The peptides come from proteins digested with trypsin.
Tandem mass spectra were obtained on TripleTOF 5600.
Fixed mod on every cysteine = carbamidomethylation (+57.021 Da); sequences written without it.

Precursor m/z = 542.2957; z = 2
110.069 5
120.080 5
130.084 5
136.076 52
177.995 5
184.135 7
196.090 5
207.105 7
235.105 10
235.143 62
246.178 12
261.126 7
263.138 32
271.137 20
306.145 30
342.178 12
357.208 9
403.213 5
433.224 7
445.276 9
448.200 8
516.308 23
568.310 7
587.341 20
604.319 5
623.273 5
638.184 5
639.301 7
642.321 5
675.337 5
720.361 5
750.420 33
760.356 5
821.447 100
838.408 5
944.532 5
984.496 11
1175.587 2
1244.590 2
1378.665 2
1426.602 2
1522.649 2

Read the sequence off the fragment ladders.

Neutral precursor mass: 1082.577 Da, from m/z 542.2957 at charge 2+.

Beginning at water plus a proton (19.018), read the y ions from the C-terminus:
y2 246.178: +227.160 = a gap that fits K + V (order open)
y4 445.276: +199.098 = a gap that fits A + Q (order open)
y5 516.308: +71.032 = A
y6 587.341: +71.033 = A
y7 750.420: +163.079 = Y
y8 821.447: +71.027 = A
y9 984.496: +163.049 = Y
Intact peptide (MH+) less the final y ion: 99.09 = V

b ions, from the N-terminus, starting at a proton (1.007):
b2 263.138: +262.131 = a gap that fits V + Y (order open)
b(n) 639.301: +376.163 = residues not identified by this step
b(n) 838.408: +199.107 = a gap that fits A + Q (order open)
The gap from the last b ion to the whole peptide (MH+, less water) is 227.17, which corresponds to a gap that fits K + V (order open)

Putting the steps together: VYAYAA(199.107 Da)(227.160 Da). This is not a full sequence.

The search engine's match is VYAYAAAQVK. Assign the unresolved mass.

199.107 Da is AQ, whose residues add up to 199.096.
227.160 Da is VK, whose residues add up to 227.163.
Calculated mass 1082.576 Da; observed 1082.577 Da.

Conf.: 99%
Peak labels:
246.178	y2
445.276	y4
516.308	y5
587.341	y6
750.420	y7
821.447	y8
984.496	y9
263.138	b2
639.301	b6
838.408	b8
130.084	y1-17
357.208	y3-17
235.143	a2
235.105	YA internal
271.137	AAQ internal
136.076	immonium Y